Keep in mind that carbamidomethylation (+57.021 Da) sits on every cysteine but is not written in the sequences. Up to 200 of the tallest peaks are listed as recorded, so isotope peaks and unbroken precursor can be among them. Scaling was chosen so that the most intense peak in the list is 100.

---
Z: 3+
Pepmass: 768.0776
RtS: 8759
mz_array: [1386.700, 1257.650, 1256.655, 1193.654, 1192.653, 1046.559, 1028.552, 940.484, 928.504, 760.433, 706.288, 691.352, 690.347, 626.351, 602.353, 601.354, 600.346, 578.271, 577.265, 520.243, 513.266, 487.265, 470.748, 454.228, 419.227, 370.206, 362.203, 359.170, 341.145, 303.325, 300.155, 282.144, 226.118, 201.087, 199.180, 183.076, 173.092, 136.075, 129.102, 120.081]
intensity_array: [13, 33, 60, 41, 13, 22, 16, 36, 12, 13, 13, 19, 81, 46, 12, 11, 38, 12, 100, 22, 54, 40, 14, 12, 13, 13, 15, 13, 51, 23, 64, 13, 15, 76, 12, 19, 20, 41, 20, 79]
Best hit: EAVFPFNKLPGADLILGPEM[+15.9949]K (90%)
Calculated monoisotopic mass: 2301.2079 Da
Bonds covered: 8 of 20
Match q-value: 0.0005
Protein match: Carbamoyl phosphate synthase large chain (carB, B9L7I5)
Location: 909-929
Measured neutral mass: 2301.211 Da
Annotation: 520.243 y_4, 577.265 y_5, 690.347 y_6, 1256.655 y_12, 928.504 y_17++, 201.087 b_2, 300.155 b_3, 1046.559 b_9, 1386.700 b_13, 129.102 y_1-H2O, 513.266 y_5-CH4SO, 626.351 y_6-CH4SO, 1192.653 y_12-CH4SO, 183.076 b_2-H2O, 282.144 b_3-H2O, 1028.552 b_9-H2O, 173.092 a_2, 226.118 int. PGA, 341.145 int. PGAD, 359.170 int. PFN, 454.228 int. PGADL, 487.265 int. PFNK, 600.346 int. PFNKL, 120.081 imm. F, 578.271 y_5 M+1, 601.354 int. PFNKL M+1, 691.352 y_6 M+1, 1257.650 y_12 M+1

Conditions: Sampled organism(s): Nautilia sp. PV-1. Recorded for this sample: strain: PV-1; material: cells; genome: NZ_CP026530. Cleavage enzyme: trypsin. The instrument in this experiment was Q Exactive HF.